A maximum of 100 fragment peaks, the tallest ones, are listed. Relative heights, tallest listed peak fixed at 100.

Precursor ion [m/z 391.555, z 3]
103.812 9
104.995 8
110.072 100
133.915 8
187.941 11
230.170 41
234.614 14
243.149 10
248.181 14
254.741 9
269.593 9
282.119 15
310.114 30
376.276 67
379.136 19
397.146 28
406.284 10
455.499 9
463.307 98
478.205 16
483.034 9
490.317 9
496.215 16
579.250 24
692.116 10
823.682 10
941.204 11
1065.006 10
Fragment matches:
- y1, 376.276
- y2, 463.307
- b3, 310.114
- b4, 397.146
- b5, 496.215
- b4-H2O, 379.136
- b5-H2O, 478.205
- b6-H2O, 579.250
- a3, 282.119
- imm H, 110.072
- whole tag, 230.170
Peptide matches:
1. DGHSVTLSK[TMT6plex] (confidence 99%)
Modified residues: a TMT 6/10/11-plex tag on K9
Chemical formula: C47[13C]4H86N13[15N]O17
Bond coverage: 5 of 8
Observed mass: 1171.643 Da
Residues the ladder does not order: D1-H3, T6-L7

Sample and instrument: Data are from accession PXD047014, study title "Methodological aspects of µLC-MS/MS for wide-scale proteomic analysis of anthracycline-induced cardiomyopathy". Origin (species): Oryctolagus cuniculus. Recorded for this sample: strain: New Zealand White; material: left ventricular myocardium; tmt channels: daunorubicin-treated and saline control, 3 animals each. The enzyme used for digestion was trypsin. For these measurements the instrument was Q Exactive and fragmentation was done by HCD.